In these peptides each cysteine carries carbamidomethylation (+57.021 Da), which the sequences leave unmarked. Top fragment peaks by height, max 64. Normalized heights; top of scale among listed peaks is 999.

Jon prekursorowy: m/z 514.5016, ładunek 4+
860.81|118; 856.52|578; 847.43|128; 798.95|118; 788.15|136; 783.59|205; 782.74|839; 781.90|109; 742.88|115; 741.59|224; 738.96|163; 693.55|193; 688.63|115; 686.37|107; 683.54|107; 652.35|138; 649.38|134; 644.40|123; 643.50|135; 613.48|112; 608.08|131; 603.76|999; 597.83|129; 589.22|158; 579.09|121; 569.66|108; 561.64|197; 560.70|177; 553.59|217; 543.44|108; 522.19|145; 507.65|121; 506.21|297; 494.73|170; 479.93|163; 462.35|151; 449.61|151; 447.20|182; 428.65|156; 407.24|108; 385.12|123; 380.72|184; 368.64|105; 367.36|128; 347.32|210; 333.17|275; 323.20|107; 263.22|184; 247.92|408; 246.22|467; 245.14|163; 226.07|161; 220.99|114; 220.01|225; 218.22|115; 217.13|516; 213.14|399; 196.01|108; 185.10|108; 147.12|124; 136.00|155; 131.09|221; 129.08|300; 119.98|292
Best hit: SCPFSGENAPKIDYKDVK
Confidence in the match: secure
Chemical formula: C90H139N23O30S
Calculated monoisotopic mass: 2053.9779 Da
Precursor mass error: -0.3 ppm
Intensity explained: 34%
Cleavages seen: 7 of 17
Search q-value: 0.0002
Species: Methylorubrum extorquens
Stretches of unproven order: S1-C2, P3-F4, G6-A9, P10-D13, Y14-D16
Fragment ions: 147.12 = y1, 246.22 = y2, 652.35 = y5, 553.59 = y9++, 738.96 = y13++, 782.74 = y14++, 603.76 = y16+++, 247.92 = b2, 579.09 = b5, 129.08 = y1-H2O, 220.01 = a2, 119.98 = immonium F, 136.00 = immonium Y

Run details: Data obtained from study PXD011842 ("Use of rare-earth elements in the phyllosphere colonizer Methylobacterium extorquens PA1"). Source species: Methylorubrum extorquens PA1. The sample: strain: PA1; material: bacterial cells. The protein sample was treated with trypsin for digestion. The fragmentation method was HCD, and the measurements were made on Orbitrap Fusion. Fragment m/z values are accurate only to about 0.5.